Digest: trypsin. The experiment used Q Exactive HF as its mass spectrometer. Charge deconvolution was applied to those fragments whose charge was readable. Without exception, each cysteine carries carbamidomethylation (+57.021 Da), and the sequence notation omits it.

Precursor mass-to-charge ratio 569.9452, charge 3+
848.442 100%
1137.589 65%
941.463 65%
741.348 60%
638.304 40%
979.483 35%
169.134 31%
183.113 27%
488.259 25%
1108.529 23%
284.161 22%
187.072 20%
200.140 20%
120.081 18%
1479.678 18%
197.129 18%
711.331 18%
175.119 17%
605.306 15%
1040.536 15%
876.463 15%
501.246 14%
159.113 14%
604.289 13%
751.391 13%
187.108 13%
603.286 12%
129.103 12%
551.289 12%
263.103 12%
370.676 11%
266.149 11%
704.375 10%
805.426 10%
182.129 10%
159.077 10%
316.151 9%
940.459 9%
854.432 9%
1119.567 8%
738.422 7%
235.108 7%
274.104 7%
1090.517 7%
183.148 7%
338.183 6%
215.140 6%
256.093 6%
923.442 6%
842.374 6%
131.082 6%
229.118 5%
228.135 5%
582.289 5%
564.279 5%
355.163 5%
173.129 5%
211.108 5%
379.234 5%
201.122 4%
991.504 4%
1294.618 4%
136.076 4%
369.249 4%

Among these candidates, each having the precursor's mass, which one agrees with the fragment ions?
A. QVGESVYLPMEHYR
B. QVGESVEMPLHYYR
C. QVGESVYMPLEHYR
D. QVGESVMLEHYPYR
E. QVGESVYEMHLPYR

(B)

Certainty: 99%
Fragment matches:
848.442  y6
638.304  y4
979.483  y7
1108.529  y8
200.140  a2
711.331  b7-H2O
175.119  y1
501.246  y3
604.289  b11++
751.391  y5
316.151  ESV internal
274.104  GES internal
1090.517  y8-H2O
338.183  y2
256.093  GES-H2O internal
842.374  b8-H2O
228.135  b2
582.289  b6-H2O
211.108  b2-NH3
1294.618  y10
136.076  imm. Y